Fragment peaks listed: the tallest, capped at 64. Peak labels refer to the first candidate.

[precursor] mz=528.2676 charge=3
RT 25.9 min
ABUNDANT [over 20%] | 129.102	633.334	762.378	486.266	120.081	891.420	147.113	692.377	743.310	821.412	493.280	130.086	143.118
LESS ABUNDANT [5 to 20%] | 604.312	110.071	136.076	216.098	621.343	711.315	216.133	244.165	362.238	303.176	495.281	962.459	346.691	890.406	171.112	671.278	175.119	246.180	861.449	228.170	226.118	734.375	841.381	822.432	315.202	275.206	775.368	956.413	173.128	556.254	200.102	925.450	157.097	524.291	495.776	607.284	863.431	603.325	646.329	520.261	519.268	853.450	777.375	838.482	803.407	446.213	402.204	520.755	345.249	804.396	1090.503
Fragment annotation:
* 147.113 = y1 +K
* 275.206 = y2 +K
* 362.238 = y3 +S
* 493.280 = y4 +M
* 621.343 = y5 +Q
* 692.377 = y6 +A
* 346.691 = y6++
* 821.412 = y7 +E
* 486.266 = b4
* 633.334 = b5 +F
* 762.378 = b6 +E
* 891.420 = b7 +E
* 446.213 = b7++
* 962.459 = b8 +A
* 129.102 = y1-H2O
* 130.086 = y1-NH3
* 603.325 = y5-H2O
* 604.312 = y5-NH3
* 803.407 = y7-H2O
* 804.396 = y7-NH3
* 402.204 = y7-H2O++
* 200.102 = internal AQ
* 216.133 = internal SK
* 120.081 = Imm-F
Candidate sequences:
1. LRTDFEEAQMSKK	high, 99%
PTMs: none
Monoisotopic mass: 1581.7821 Da
Bonds covered: 9 of 12
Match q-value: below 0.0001
Species: Nasonia vitripennis
Precursor neutral mass: 1581.781 Da
Stretches of unproven order: L1-D4
Apparently also in the isolation window: VGNDDKDGIDM(ox)AYR, charge 3, m/z 528.90; its peaks: b2 157.097, y1 175.119, y4 556.254, y5 671.278, y7 841.381, y8 956.413

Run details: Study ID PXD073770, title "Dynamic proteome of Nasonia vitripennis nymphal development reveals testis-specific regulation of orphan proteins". The sample was prepared from Nasonia vitripennis. Digested with trypsin. Mass spectrometer: Q Exactive HF.